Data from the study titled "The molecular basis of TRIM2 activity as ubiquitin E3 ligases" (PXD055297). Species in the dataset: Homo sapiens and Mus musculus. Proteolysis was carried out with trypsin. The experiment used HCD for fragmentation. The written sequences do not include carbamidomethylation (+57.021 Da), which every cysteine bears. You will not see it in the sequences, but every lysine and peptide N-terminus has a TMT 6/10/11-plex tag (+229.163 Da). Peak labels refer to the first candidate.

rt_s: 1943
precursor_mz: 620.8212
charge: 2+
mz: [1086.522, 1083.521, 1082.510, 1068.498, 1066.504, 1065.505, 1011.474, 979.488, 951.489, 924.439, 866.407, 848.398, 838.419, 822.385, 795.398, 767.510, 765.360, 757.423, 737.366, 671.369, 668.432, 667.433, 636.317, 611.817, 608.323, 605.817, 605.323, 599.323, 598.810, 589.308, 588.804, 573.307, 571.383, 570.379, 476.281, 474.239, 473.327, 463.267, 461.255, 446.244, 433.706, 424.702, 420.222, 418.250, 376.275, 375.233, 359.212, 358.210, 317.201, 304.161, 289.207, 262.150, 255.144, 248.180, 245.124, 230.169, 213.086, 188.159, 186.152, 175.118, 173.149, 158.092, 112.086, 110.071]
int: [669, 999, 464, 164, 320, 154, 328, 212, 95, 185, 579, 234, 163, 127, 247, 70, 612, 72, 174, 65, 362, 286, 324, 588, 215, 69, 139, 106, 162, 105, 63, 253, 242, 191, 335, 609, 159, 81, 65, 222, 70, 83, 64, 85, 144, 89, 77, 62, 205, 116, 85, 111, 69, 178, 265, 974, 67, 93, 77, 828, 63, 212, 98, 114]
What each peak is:
175.118: y(1) +R
262.150: y(2) +S
375.233: y(3) +L
476.281: y(4) +T
605.323: y(5) +E
795.398: y(6) +W(+3.99)
924.439: y(7) +E
317.201: b(1) +S
446.244: b(2) +E
636.317: b(3) +W(+3.99)
765.360: b(4) +E
866.407: b(5) +T
979.488: b(6) +L
158.092: y(1)-NH3
245.124: y(2)-NH3
358.210: y(3)-NH3
848.398: b(5)-H2O
289.207: a(1)
418.250: a(2)
608.323: a(3)
737.366: a(4)
611.817: p-H2O 2+
112.086: imm(R-NH3)
230.169: cleaved tag
Peptide candidates: {"SEW(+3.99)ETLSR": "90%"}
Modifications: oxidation to kynurenine on W3
Molecular formula: C50[13C]4H86N13[15N]O19
Calculated mass: 1239.6298 Da
Mass error: -1.6 ppm
Share of listed intensity explained: 48%
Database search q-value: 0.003
Residues the ladder does not order: none